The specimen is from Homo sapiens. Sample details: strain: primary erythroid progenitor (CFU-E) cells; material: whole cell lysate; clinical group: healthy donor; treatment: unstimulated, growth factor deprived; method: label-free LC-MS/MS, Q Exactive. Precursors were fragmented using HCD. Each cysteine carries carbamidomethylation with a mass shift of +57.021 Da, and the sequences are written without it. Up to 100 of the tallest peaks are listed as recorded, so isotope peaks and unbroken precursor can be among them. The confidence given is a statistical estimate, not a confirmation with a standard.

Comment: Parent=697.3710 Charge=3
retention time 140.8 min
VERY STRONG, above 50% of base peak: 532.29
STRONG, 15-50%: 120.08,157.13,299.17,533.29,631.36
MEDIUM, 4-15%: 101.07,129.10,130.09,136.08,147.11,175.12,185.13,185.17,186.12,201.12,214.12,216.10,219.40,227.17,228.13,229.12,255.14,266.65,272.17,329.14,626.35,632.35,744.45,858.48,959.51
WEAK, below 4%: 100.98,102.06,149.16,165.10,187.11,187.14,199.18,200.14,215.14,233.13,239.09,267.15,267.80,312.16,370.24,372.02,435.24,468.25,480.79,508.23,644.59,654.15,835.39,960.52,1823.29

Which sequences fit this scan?
ALNVDLTEFQTNLVPYPR (confidence 99%)

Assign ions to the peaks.
101.07 Q immonium, 102.06 E immonium, 120.08 F immonium, 136.08 Y immonium, 157.13 a2, 175.12 y1, 185.13 b2, 186.12 internal-NV-CO, 187.14 internal-LT-CO, 200.14 internal-LN-CO, 201.12 internal-DL-CO, 214.12 internal-NV, 215.14 internal-LT, 216.10 internal-TN, 228.13 internal-LN, 229.12 internal-DL, 255.14 y2-NH3, 266.65 y4(2+), 272.17 y2, 299.17 b3, 329.14 internal-NVD, 435.24 y3, 532.29 y4, 533.29 y4 isotope, 626.35 b6, 858.48 y7